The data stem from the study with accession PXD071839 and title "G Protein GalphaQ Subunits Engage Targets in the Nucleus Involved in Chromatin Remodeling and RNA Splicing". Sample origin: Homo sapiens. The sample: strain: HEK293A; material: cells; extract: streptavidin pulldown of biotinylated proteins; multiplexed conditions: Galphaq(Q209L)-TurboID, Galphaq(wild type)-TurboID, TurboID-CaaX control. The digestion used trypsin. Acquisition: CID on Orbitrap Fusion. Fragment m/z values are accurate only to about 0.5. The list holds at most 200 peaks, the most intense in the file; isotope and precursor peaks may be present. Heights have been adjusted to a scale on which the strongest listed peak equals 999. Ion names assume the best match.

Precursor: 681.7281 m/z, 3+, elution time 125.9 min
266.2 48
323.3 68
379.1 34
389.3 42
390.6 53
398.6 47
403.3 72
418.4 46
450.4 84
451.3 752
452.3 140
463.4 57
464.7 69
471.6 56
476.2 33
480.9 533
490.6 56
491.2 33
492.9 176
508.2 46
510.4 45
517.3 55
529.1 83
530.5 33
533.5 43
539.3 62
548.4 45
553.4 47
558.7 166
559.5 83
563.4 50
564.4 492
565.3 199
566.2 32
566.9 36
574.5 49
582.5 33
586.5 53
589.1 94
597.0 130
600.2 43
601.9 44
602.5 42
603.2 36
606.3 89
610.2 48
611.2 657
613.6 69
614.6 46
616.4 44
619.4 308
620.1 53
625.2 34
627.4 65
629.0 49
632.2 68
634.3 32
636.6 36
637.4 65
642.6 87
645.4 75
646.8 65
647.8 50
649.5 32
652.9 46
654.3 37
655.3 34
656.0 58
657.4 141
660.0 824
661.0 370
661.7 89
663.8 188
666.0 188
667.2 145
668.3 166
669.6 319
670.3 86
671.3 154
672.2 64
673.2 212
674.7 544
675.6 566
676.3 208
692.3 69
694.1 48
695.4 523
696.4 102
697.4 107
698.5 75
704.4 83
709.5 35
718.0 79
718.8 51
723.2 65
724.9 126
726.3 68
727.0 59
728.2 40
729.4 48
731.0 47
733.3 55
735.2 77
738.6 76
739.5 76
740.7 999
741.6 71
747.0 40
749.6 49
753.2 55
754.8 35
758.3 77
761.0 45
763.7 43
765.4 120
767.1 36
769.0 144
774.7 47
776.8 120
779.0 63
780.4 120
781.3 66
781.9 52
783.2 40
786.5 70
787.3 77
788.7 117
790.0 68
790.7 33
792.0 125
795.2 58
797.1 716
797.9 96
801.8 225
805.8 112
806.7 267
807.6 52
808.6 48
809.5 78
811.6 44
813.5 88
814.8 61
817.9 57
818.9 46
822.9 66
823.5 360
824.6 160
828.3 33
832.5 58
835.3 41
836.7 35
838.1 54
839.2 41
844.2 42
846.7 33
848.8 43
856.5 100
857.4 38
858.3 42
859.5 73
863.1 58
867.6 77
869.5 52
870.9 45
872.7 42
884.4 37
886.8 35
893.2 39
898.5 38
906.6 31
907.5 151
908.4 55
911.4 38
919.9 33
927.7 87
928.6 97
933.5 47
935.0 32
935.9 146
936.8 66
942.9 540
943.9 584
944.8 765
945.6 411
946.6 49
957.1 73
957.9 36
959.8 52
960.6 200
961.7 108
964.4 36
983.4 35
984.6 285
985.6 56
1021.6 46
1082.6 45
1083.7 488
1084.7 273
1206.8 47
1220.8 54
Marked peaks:
451.3: y1 +K[+304.2071]
564.4: y2 +L
695.4: y3 +M
823.5: y4 +Q
960.6: y5 +H
480.9: y5^2
558.7: y7^2 +GV
553.4: b2 +[+304.2071]-FT
780.4: b4 +QV
927.7: b5 +F
984.6: b6 +G
492.9: b6^2
1083.7: b7 +V
1220.8: b8 +H
611.2: b8^2
674.7: b9^2 +Q
740.7: b10^2 +M
797.1: b11^2 +L
666.0: b9-H2O^2
565.3: y2 iso1
696.4: y3 iso1
781.3: b4 iso1
824.6: y4 iso1
961.7: y5 iso1
985.6: b6 iso1
1084.7: b7 iso1
Hits:
1. [+304.2071]-FTQVFGVHQMLK[+304.2071], probability 99%
Mods: a TMTpro tag on the N-terminus and a TMTpro tag on K12
Molecular formula: C83[13C]14H153N19[15N]4O22S
Theoretical neutral mass: 2042.1632 Da
Mass error: -0.4 ppm
Explained intensity: 35%
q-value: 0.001
Protein's organism: Homo sapiens
Measured neutral mass: 2042.162 Da